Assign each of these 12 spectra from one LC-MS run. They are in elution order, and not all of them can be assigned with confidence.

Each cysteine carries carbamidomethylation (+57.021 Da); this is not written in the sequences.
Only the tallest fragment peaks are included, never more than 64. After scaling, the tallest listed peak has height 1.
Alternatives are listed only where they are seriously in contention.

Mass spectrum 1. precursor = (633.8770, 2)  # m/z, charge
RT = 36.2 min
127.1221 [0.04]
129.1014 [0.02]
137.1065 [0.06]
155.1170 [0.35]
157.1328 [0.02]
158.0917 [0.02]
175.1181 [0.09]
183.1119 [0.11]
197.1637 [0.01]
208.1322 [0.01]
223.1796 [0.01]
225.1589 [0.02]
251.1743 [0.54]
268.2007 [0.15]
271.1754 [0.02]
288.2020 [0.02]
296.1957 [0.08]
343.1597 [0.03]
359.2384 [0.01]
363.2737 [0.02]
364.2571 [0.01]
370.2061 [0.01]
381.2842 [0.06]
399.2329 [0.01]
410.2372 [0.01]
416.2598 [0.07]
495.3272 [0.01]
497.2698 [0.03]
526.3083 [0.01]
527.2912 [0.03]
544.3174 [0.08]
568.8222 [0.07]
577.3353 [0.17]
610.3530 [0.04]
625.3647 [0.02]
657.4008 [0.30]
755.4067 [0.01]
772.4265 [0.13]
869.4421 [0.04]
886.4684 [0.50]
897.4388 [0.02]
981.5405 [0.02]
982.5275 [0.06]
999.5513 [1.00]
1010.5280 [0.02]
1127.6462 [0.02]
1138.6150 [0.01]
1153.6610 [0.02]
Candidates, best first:
1. [+26.0157]-IKLNDLQGALR [possible, 55%]
Labelled peaks: y1 175.1181, y2 288.2020, y3 359.2384, y4 416.2598, y5 544.3174, y6 657.4008, y7 772.4265, y8 886.4684, y9 999.5513, y10 1127.6462, b2 268.2007, b3 381.2842, b4 495.3272, b5 610.3530, y1-NH3 158.0917, y2-NH3 271.1754, y4-NH3 399.2329, y5-NH3 527.2912, y7-NH3 755.4067, y8-NH3 869.4421, y9-H2O 981.5405, y9-NH3 982.5275, b2-NH3 251.1743, b3-H2O 363.2737, b3-NH3 364.2571, parent-NH3++ 625.3647, LND internal 343.1597, LQGA internal 370.2061

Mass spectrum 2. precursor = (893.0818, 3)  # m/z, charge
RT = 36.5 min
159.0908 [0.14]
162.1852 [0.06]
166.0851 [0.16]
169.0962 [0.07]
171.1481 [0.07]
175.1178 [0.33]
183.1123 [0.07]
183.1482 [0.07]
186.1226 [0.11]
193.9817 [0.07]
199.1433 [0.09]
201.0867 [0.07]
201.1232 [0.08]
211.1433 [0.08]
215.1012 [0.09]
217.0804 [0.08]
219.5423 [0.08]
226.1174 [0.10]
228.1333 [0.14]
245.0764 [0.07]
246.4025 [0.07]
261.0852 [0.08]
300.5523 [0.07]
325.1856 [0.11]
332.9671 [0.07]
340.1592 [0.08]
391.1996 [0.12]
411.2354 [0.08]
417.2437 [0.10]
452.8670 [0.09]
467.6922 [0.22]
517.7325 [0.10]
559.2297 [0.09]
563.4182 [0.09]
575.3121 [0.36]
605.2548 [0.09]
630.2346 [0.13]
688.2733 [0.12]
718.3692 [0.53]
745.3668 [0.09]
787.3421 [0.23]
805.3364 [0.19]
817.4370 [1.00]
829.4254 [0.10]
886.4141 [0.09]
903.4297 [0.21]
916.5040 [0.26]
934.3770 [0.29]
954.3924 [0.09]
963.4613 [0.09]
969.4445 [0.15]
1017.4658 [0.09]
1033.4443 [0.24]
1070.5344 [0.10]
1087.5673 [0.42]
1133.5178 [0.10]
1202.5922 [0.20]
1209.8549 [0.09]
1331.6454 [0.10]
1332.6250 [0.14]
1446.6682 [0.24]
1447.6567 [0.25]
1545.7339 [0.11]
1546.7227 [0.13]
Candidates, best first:
1. VM[+15.9949]KDDAEEVVVDEDGNVVE[+14.0157]SAIER [probable, 90%]
Labelled peaks: y1 175.1178, y3 417.2437, y5 575.3121, y6 718.3692, y7 817.4370, y8 916.5040, y10 1087.5673, y11 1202.5922, y12 1331.6454, y13 1446.6682, y14 1545.7339, b5 605.2548, b7 805.3364, b8 934.3770, b8++ 467.6922, b9 1033.4443, y10-NH3 1070.5344, b2-CH4SO 183.1123, b9-CH4SO 969.4445, VV-CO internal 171.1481, VV internal 199.1433, AE internal 201.0867, VD internal 215.1012, DE-CO internal 217.0804, DE internal 245.0764

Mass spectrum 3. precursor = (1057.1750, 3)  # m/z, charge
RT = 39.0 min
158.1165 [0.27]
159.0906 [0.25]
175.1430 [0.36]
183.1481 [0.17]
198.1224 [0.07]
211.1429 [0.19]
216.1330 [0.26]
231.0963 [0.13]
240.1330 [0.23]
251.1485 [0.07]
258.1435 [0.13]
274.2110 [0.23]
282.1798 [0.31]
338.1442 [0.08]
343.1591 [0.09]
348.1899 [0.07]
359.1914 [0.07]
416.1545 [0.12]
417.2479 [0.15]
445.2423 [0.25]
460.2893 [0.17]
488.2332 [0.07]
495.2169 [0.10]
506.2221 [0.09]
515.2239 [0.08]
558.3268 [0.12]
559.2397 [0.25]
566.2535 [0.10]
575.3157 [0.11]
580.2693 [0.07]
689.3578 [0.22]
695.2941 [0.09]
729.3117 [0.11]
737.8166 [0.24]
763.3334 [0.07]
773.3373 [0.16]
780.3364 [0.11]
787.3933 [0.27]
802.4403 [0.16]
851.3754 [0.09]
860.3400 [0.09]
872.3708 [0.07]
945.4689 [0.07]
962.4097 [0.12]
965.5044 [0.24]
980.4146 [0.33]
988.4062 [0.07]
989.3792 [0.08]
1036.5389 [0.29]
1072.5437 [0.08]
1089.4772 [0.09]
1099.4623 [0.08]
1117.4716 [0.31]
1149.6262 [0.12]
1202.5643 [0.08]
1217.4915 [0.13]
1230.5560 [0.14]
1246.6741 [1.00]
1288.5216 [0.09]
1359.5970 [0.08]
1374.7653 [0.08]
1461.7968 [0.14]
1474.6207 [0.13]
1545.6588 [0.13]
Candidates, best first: no reliable match

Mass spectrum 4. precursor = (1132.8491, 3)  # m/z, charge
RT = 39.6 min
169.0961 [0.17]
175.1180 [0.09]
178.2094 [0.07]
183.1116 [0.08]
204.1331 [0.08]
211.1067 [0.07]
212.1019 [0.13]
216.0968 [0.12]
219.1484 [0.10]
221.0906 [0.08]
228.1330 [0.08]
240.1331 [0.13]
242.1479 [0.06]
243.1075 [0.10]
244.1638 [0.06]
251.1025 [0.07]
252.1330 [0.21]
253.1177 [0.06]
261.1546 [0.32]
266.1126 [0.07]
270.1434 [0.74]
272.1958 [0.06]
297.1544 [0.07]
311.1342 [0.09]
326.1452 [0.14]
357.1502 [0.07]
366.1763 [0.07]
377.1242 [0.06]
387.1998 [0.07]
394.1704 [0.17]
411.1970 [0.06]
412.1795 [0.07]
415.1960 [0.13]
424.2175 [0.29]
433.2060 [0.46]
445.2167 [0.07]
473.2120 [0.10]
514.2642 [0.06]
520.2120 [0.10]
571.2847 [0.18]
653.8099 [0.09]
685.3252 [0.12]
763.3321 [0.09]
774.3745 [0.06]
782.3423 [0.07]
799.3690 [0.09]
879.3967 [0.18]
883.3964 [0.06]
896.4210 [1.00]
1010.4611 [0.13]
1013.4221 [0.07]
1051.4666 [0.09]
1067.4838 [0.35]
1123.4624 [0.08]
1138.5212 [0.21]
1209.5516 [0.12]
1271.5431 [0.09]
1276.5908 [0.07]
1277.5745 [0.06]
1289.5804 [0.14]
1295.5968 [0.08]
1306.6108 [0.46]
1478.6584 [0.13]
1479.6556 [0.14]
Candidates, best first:
1. [+42.0106]-LNYVNQNYKDYSQFVGDPAAGNPNNFYGGK [probable, 85%]
Labelled peaks: y2 204.1331, y3 261.1546, y4 424.2175, y5 571.2847, y6 685.3252, y7 799.3690, y8 896.4210, y9 1010.4611, y10 1067.4838, y11 1138.5212, y12 1209.5516, y13 1306.6108, y13++ 653.8099, y15 1478.6584, b2 270.1434, b3 433.2060, b6 774.3745, y7-NH3 782.3423, y8-NH3 879.3967, y13-NH3 1289.5804, b2-H2O 252.1330, b2-NH3 253.1177, b3-H2O 415.1960, b4-H2O 514.2642, b10-H2O 1276.5908, b10-NH3 1277.5745, a2 242.1479, PA internal 169.0961, NP internal 212.1019, SQ internal 216.0968, YG internal 221.0906, PAA internal 240.1331, NQ internal 243.1075, YS internal 251.1025, PAAG internal 297.1544, NPN internal 326.1452, NQN internal 357.1502, PAAGN internal 411.1970, PNNF internal 473.2120, NQNY internal 520.2120, y15 isotope 1479.6556

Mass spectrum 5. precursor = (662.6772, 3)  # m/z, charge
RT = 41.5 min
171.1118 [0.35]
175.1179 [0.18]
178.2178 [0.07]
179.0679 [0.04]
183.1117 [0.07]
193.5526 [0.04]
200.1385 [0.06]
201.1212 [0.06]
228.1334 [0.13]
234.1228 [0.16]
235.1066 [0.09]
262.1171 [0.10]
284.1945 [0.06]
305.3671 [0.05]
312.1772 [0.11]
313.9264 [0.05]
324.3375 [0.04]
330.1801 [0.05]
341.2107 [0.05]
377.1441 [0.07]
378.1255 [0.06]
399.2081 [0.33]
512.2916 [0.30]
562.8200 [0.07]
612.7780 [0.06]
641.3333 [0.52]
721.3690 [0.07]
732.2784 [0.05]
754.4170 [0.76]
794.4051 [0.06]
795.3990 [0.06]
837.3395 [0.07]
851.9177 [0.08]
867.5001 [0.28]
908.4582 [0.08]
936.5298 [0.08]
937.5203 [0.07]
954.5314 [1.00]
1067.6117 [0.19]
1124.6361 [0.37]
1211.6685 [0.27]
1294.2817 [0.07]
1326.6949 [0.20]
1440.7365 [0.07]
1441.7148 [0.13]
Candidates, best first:
1. AVLN[+0.9840]FNDSGLSILEISHR [likely, 75%]
2. AVLNFN[+0.9840]DSGLSILEISHR [unlikely, 20%]
Labelled peaks for the leading candidate: y1 175.1179, y2 312.1772, y3 399.2081, y4 512.2916, y5 641.3333, y6 754.4170, y7 867.5001, y8 954.5314, y9 1067.6117, y10 1124.6361, y10++ 562.8200, y11 1211.6685, y12 1326.6949, y13 1440.7365, y14++ 794.4051, y15++ 851.9177, y16++ 908.4582, b2 171.1118, b3 284.1945, y8-H2O 936.5298, LS-H2O internal 183.1117, LS internal 201.1212, FN-CO internal 234.1228, FN internal 262.1171, N[+0.9840]FN internal 377.1441

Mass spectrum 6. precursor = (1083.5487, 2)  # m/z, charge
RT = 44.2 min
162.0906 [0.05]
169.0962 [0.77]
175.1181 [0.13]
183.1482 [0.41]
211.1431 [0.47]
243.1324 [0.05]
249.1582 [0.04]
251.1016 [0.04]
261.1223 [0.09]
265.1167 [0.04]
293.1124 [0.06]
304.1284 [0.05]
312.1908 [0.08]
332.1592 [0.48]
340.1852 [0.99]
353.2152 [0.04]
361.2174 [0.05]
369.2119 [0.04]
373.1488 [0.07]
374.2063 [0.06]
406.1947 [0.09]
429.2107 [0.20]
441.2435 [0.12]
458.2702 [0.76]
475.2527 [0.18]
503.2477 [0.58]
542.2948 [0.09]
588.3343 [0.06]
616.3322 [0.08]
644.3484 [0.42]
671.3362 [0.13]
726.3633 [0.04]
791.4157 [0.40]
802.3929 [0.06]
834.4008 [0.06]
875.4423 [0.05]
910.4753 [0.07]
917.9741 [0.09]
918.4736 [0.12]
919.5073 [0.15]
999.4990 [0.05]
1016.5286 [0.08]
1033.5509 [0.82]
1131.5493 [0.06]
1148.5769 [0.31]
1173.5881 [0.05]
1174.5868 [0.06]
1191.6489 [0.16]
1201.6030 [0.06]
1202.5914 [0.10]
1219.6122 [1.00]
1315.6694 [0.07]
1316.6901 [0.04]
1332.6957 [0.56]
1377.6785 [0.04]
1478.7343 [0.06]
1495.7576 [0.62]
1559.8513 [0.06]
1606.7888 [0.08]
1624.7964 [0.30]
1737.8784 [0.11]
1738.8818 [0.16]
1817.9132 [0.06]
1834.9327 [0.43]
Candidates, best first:
1. [+26.0157]-AAYPLEYIADNKFWPSVR [probable, 90%]
Labelled peaks: y1 175.1181, y3 361.2174, y4 458.2702, y5 644.3484, y6 791.4157, y7 919.5073, y8 1033.5509, y9 1148.5769, y10 1219.6122, y11 1332.6957, y12 1495.7576, y13 1624.7964, y14 1737.8784, y15 1834.9327, y15++ 917.9741, y16++ 999.4990, b2 169.0962, b3 332.1592, b4 429.2107, b5 542.2948, b6 671.3362, b7 834.4008, y4-NH3 441.2435, y8-NH3 1016.5286, y9-NH3 1131.5493, y10-H2O 1201.6030, y10-NH3 1202.5914, y11-NH3 1315.6694, y12-NH3 1478.7343, y13-H2O 1606.7888, y15-NH3 1817.9132, PL-CO internal 183.1482, PL internal 211.1431, LE internal 243.1324, YP internal 261.1223, EY-CO internal 265.1167, EY internal 293.1124, PLE internal 340.1852, YPL internal 374.2063, LEY internal 406.1947, YPLE internal 503.2477, PLEYI internal 616.3322, y15++ isotope 918.4736, y14 isotope 1738.8818

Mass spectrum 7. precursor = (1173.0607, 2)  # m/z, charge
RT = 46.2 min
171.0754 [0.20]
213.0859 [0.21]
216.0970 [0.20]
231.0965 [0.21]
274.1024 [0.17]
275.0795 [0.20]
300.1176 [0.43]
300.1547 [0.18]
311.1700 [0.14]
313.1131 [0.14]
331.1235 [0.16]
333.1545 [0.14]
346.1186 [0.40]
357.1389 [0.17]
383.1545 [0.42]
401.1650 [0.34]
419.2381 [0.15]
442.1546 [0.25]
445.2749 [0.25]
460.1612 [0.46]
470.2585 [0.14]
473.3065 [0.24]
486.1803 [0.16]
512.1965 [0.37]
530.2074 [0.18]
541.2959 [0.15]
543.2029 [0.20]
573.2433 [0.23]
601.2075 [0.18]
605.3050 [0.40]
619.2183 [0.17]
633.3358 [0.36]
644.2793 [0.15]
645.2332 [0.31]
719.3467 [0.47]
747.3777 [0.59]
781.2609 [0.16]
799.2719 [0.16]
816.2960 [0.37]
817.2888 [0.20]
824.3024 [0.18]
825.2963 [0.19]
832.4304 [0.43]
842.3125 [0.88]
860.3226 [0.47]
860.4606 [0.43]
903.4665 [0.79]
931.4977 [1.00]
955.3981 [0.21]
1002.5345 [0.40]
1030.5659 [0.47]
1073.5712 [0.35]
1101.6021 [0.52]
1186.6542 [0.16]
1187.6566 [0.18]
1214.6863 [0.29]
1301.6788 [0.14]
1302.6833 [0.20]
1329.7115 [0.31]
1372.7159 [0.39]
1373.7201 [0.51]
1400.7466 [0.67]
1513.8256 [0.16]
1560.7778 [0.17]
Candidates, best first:
1. [+26.0157]-SGETEDNTIADLAVALNCGQIK [probable, 90%]
Labelled peaks: y4 445.2749, y5 605.3050, y6 719.3467, y7 832.4304, y8 903.4665, y9 1002.5345, y10 1073.5712, y11 1186.6542, y12 1301.6788, y13 1372.7159, b2 171.0754, b3 300.1176, b4 401.1650, b5 530.2074, b6 645.2332, b8 860.3226, b4-H2O 383.1545, b5-H2O 512.1965, b8-H2O 842.3125, b9-H2O 955.3981, IAD internal 300.1547, DNT-H2O internal 313.1131, DNT internal 331.1235, CGQ internal 346.1186, NCGQ internal 460.1612, y11 isotope 1187.6566, y12 isotope 1302.6833, y13 isotope 1373.7201

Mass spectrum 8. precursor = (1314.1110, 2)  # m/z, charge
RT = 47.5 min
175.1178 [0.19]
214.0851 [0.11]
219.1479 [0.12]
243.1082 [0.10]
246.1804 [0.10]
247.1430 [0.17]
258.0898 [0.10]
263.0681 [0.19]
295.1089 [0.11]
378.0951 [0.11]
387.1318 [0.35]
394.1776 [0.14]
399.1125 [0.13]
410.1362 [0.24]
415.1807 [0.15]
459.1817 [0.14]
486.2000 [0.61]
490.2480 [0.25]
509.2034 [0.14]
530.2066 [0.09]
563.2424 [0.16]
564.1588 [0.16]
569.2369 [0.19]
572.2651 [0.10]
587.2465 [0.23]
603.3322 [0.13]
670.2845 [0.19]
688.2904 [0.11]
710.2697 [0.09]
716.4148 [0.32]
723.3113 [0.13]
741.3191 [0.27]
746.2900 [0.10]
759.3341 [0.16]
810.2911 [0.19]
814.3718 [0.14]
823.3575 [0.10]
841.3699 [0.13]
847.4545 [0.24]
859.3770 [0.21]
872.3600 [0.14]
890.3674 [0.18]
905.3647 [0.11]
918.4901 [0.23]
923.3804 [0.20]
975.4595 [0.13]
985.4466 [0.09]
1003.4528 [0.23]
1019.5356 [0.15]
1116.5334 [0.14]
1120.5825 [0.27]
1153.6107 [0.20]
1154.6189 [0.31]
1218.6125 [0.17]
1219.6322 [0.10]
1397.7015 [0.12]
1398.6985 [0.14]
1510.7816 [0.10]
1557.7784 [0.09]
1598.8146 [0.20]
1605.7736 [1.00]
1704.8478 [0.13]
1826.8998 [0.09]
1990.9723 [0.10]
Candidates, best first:
1. VFM[+15.9949]DN[+0.9840]GELVPCEVTTAMLIDEVK [probable, 95%]
Labelled peaks: y2 246.1804, y4 490.2480, y5 603.3322, y6 716.4148, y7 847.4545, y8 918.4901, y9 1019.5356, y10 1120.5825, y14 1605.7736, y15 1704.8478, b2 247.1430, b3 394.1776, b4 509.2034, b7 810.2911, b8 923.3804, b7-CH4SO 746.2900, b8-CH4SO 859.3770, b8-H2O 905.3647, a2 219.1479, M[+15.9949]DN[+0.9840] internal 378.0951, PCE internal 387.1318, FM[+15.9949]D internal 410.1362, N[+0.9840]GEL internal 415.1807, VPCE internal 486.2000, PCEVT internal 587.2465, PCEVTT internal 688.2904

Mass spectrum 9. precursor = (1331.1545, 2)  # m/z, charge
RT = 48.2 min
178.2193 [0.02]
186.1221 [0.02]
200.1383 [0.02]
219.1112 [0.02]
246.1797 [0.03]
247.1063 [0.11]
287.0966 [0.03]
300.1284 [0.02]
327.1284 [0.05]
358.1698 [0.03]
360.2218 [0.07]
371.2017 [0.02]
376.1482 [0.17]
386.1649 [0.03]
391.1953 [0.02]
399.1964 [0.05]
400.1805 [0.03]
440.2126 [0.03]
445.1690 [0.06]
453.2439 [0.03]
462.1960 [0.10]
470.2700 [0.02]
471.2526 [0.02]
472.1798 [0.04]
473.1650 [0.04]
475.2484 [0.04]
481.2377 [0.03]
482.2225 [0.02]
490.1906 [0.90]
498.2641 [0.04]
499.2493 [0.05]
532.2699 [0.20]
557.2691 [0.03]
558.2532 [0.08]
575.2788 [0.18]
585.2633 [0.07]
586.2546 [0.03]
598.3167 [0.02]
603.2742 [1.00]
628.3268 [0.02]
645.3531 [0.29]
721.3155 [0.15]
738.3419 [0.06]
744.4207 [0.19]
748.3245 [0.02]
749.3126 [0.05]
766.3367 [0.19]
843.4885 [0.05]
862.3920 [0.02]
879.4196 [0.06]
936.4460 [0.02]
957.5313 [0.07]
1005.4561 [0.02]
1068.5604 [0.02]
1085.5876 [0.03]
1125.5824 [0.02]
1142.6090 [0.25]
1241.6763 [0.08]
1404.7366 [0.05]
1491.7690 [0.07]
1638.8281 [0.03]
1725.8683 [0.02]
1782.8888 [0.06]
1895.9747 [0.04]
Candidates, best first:
1. [+26.0157]-YGENLYLGSFSYVGQNVVLGDNVK [probable, 85%]
Labelled peaks: y2 246.1797, y3 360.2218, y4 475.2484, y5 532.2699, y6 645.3531, y7 744.4207, y8 843.4885, y9 957.5313, y10 1085.5876, y11 1142.6090, y12 1241.6763, y13 1404.7366, y14 1491.7690, y15 1638.8281, y16 1725.8683, y17 1782.8888, y18 1895.9747, b2 247.1063, b3 376.1482, b4 490.1906, b5 603.2742, b6 766.3367, b7 879.4196, b8 936.4460, y6-NH3 628.3268, y10-NH3 1068.5604, y11-NH3 1125.5824, b4-H2O 472.1798, b4-NH3 473.1650, b5-H2O 585.2633, b6-H2O 748.3245, b6-NH3 749.3126, b7-NH3 862.3920, b9-H2O 1005.4561, a2 219.1112, a4 462.1960, a5 575.2788, a6 738.3419, GDN internal 287.0966, GQN internal 300.1284, GDNV internal 386.1649, NLY internal 391.1953, VGQN internal 399.1964, LGDN internal 400.1805

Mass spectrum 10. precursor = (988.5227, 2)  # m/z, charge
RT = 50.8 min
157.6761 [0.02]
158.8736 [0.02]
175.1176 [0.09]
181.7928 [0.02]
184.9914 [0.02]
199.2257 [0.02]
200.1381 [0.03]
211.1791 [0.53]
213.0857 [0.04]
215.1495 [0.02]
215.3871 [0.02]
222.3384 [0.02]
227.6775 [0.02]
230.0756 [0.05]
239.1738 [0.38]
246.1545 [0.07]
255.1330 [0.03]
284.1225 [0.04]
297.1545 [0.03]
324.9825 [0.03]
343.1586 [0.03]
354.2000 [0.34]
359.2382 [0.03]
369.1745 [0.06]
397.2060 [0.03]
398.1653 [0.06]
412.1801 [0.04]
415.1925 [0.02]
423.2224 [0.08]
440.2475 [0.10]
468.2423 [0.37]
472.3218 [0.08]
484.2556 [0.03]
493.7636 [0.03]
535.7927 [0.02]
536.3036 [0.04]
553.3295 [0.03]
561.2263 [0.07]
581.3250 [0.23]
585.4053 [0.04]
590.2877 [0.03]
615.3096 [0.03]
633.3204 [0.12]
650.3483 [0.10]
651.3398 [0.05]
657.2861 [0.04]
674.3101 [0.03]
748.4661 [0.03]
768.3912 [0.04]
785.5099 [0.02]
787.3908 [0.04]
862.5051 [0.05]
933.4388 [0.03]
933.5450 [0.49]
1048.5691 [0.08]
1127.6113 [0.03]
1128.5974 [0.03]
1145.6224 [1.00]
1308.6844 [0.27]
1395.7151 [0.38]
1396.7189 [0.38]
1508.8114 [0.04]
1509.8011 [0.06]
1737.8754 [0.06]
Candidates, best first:
1. [+26.0157]-VLDNLSYPDANYILIAR [probable, 90%]
Labelled peaks: y1 175.1176, y2 246.1545, y3 359.2382, y4 472.3218, y5 585.4053, y6 748.4661, y7 862.5051, y8 933.5450, y9 1048.5691, y10 1145.6224, y11 1308.6844, y12 1395.7151, y13 1508.8114, y15 1737.8754, b2 239.1738, b3 354.2000, b4 468.2423, b5 581.3250, y10-H2O 1127.6113, y10-NH3 1128.5974, b6-H2O 650.3483, a2 211.1791, a4 440.2475, a5 553.3295, PD internal 213.0857, DN internal 230.0756, PDA internal 284.1225, LDN internal 343.1586, PDAN internal 398.1653, PDANY internal 561.2263, PDANYI internal 674.3101, y12 isotope 1396.7189

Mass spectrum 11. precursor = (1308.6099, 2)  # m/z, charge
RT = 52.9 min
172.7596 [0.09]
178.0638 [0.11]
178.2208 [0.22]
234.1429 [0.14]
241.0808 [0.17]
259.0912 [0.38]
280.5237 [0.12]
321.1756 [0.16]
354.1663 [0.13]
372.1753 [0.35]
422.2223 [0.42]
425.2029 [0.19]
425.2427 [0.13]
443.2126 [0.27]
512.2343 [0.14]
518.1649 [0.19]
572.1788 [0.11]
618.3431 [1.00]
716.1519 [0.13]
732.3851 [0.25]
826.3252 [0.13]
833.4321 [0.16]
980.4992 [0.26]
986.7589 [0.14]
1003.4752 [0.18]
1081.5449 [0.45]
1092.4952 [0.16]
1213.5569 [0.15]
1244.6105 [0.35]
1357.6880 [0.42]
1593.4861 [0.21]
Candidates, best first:
1. [+42.0106]-TDIACANGDWILYTFTNPVTSSK [probable, 85%]
Labelled peaks: y2 234.1429, y3 321.1756, y4 422.2223, y6 618.3431, y7 732.3851, y8 833.4321, y9 980.4992, y10 1081.5449, y11 1244.6105, y12 1357.6880, b2 259.0912, b3 372.1753, b4 443.2126, b2-H2O 241.0808, b3-H2O 354.1663, b4-H2O 425.2029

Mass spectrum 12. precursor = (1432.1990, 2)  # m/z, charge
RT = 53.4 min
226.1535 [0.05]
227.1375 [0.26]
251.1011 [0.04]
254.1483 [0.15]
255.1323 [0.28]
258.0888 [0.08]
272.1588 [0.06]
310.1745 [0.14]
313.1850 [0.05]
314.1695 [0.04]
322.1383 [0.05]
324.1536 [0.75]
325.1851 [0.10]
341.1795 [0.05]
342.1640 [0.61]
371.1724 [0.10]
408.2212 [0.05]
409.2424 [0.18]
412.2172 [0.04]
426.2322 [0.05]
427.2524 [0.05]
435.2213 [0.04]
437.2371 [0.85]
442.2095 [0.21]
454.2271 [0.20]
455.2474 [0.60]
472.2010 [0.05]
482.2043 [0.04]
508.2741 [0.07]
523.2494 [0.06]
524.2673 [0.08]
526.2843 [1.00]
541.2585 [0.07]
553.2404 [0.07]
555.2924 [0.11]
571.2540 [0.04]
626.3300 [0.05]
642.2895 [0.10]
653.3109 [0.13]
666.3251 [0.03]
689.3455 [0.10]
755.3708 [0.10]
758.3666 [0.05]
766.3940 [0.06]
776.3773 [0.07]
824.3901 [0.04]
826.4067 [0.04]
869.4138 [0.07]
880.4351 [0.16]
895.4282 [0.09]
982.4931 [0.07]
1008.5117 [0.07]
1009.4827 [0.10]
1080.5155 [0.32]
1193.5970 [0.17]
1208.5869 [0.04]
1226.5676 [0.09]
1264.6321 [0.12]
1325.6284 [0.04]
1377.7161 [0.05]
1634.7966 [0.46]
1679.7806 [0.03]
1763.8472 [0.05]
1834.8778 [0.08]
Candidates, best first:
1. [+26.0157]-DLSLAYSPGVAEPCLAIAENIEDVYK [probable, 90%]
Labelled peaks: y2 310.1745, y3 409.2424, y4 524.2673, y5 653.3109, y6 766.3940, y7 880.4351, y8 1009.4827, y9 1080.5155, y10 1193.5970, y11 1264.6321, y12 1377.7161, y14 1634.7966, y15 1763.8472, y16 1834.8778, b2 255.1323, b3 342.1640, b4 455.2474, b5 526.2843, b6 689.3455, b7 776.3773, b3-H2O 324.1536, b4-H2O 437.2371, b5-H2O 508.2741, b7-H2O 758.3666, a2 227.1375, a3 314.1695, a4 427.2524, YS internal 251.1011, PGV internal 254.1483, PC internal 258.0888, SLA internal 272.1588, AYS internal 322.1383, PGVA internal 325.1851, SPGV internal 341.1795, PCL internal 371.1724, SLAY internal 435.2213, PCLA internal 442.2095, PGVAE internal 454.2271, NIED internal 472.2010, PCLAI internal 555.2924, PCLAIA internal 626.3300

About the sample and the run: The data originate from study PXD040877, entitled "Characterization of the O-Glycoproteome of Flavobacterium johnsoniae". Species sampled: Flavobacterium johnsoniae UW101. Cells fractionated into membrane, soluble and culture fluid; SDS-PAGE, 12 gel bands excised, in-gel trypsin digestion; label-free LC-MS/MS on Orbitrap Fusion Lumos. Sample conditions: strain: UW101; material: soluble fraction; extract: SDS-PAGE gel bands, trypsin digest. Digested with trypsin. Run on Orbitrap Fusion Lumos.